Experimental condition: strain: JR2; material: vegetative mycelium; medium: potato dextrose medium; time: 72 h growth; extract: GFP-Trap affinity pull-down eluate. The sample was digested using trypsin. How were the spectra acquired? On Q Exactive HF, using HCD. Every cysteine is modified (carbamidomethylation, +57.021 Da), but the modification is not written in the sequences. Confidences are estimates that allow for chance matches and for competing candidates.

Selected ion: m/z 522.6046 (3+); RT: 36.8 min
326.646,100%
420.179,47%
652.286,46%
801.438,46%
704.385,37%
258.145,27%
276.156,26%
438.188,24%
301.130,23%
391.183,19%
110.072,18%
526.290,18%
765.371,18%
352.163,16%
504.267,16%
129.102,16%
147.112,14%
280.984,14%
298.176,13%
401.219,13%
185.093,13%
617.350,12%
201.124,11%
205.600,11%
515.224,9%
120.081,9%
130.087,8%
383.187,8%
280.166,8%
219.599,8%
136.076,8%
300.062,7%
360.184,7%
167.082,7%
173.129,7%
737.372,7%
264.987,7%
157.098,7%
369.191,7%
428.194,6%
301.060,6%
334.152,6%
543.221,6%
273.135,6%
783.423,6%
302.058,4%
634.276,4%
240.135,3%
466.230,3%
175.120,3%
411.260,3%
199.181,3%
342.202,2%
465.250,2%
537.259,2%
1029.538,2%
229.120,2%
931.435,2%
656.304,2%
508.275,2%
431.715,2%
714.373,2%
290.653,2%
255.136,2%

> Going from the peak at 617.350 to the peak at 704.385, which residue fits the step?
The distance between the peaks is 87.035, which fits the residue mass of serine (S), 87.032.

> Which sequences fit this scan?
HYHVDLPSLLDEK
Match probability: 0.99

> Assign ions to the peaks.
- 147.11: y(1)
- 276.16: y(2)
- 391.18: y(3)
- 504.27: y(4)
- 617.35: y(5)
- 704.39: y(6)
- 801.44: y(7)
- 401.22: y(7)^2
- 1029.54: y(9)
- 301.13: b(2)
- 438.19: b(3)
- 219.60: b(3)^2
- 537.26: b(4)
- 652.29: b(5)
- 326.65: b(5)^2
- 765.37: b(6)
- 383.19: b(6)^2
- 431.72: b(7)^2
- 129.10: y(1)-H2O
- 130.09: y(1)-NH3
- 258.15: y(2)-H2O
- 783.42: y(7)-H2O
- 420.18: b(3)-H2O
- 634.28: b(5)-H2O
- 931.44: b(8)-H2O
- 466.23: b(8)-H2O^2
- 273.14: a(2)
- 737.37: a(6)
- 157.10: int. PS-CO
- 167.08: int. PS-H2O
- 173.13: int. SL-CO
- 185.09: int. PS
- 201.12: int. SL
- 229.12: int. DL
- 280.17: int. LPS-H2O
- 298.18: int. LPS
- 342.20: int. LLD
- 352.16: int. HVD
- 411.26: int. LPSL
- 465.25: int. HVDL
- 515.22: int. YHVD
- 526.29: int. PSLLD
- 110.07: immonium H
- 136.08: immonium Y